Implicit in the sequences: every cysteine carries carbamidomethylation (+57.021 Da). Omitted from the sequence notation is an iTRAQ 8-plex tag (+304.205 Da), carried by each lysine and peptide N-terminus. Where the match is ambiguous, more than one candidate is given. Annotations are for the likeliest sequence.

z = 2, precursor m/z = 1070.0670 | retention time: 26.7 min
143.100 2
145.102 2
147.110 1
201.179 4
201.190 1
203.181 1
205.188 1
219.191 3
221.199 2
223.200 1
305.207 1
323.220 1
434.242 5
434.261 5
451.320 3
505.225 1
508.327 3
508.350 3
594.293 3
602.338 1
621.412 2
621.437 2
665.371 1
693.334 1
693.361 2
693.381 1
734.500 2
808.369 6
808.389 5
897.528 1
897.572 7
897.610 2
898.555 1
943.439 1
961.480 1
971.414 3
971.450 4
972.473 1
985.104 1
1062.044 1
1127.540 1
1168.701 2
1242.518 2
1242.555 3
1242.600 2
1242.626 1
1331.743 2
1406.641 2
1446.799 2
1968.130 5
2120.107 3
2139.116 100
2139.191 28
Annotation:
ion	m/z
y1 +K	451.320
y2 +G	508.350
y3 +L	621.412
y4 +L	734.500
y5 +Y	897.572
y8 +VGN[Deamidated]	1168.701
y9 +Y	1331.743
y10 +D	1446.799
b1 +E	434.261
b2 +C	594.293
b3 +V	693.361
b4 +D	808.389
b5 +Y	971.450
b7 +VG	1127.540
b8 +N[Deamidated]	1242.555
a3	665.371
Suggested sequence: ECVDYVGN[Deamidated]YLLGK
Confidence: 99%
Modified residues: deamidation on N8; Matched intensity: 19%; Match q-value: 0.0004

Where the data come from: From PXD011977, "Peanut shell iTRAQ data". Sample source (organism): Arachis hypogaea. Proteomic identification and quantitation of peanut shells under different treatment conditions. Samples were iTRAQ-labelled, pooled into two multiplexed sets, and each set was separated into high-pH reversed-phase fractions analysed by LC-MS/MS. Experimental condition: run type: fraction series; material: shell; extract: high-pH reversed-phase peptide fraction; itraq channels: mixed treatment conditions. The proteins underwent trypsin digestion. Instrument = TripleTOF 5600.